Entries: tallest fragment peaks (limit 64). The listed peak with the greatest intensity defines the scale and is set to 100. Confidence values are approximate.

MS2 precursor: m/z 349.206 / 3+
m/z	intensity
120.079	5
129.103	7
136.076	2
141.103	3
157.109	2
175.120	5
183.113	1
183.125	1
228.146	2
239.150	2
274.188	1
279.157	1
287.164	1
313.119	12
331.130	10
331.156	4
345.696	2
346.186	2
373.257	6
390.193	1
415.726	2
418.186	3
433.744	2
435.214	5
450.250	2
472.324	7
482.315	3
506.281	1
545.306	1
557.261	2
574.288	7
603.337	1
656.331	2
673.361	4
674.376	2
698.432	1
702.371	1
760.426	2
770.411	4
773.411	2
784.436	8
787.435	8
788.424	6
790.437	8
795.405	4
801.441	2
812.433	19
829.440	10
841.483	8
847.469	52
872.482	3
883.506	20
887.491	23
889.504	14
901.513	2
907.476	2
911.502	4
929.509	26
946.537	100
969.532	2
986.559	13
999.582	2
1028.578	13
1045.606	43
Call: RACSRVRVV, 99%
PTMs: none; Molecular formula: C42H80N18O11S; Matched intensity: 24%; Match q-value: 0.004; From protein: Exosome complex component RRP40 (EXOSC3, Q9NQT5); Protein positions: 58-66; Species: Homo sapiens; Measured neutral mass: 1044.596 Da
Annotated peaks: 228.15 b2, 331.16 b3, 373.26 y3, 390.19 a4, 418.19 b4, 472.32 y4, 557.26 b5-NH3, 574.29 b5, 656.33 b6-NH3, 673.36 b6, 698.43 y6-NH3, 801.44 y7-NH3, 812.43 b7-NH3, 872.48 y8-NH3, 889.50 y8, 911.50 b8-NH3, 1045.61 precursor

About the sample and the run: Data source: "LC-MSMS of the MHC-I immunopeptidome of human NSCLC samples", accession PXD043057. Sample organism: Homo sapiens. Sample conditions: material: lung tumor tissue; clinical group: non-small cell lung carcinoma; extract: MHC class I immunoprecipitation (W6/32), eluted peptides. Enzyme: none (no digestion step). The instrument in this experiment was orbitrap.